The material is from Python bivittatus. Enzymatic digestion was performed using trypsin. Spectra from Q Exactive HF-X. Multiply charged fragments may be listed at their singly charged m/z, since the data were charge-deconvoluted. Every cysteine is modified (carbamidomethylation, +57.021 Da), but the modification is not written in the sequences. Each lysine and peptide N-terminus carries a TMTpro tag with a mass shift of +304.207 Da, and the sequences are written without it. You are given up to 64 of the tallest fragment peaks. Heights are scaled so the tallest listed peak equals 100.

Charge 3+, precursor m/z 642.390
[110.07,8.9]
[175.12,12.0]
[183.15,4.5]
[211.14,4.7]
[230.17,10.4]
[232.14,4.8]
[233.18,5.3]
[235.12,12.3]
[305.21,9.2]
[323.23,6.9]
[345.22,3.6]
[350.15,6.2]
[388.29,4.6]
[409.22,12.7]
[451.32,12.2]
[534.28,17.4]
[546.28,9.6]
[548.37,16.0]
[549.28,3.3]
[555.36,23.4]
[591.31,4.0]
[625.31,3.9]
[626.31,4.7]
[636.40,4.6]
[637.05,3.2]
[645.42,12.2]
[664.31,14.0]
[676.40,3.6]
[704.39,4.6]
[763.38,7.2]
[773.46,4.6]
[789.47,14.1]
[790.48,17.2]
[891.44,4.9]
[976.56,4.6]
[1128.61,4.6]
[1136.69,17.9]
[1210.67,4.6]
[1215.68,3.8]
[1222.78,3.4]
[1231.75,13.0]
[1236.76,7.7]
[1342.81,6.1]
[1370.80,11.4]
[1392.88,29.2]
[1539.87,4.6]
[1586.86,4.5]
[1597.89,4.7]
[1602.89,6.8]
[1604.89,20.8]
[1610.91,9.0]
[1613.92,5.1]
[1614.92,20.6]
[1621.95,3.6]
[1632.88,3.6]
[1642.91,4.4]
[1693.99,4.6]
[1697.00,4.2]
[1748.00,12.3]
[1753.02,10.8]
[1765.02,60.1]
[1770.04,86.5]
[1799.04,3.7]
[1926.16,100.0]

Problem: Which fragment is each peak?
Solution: 175.12: y1 +R; 232.14: y2 +G; 345.22: y3 +I; 555.36: y5 +PI; 789.47: y7 +PH; 534.28: b3 +GGD; 591.31: b4 +G; 704.39: b5 +I; 1136.69: b6 +K; 1370.80: b8 +PH; 773.46: y12-H2O(2+); 676.40: a5; 1342.81: a8; 110.07: imm. H; 305.21: cleaved tag

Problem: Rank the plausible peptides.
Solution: GGDGIKPHPIIGR, high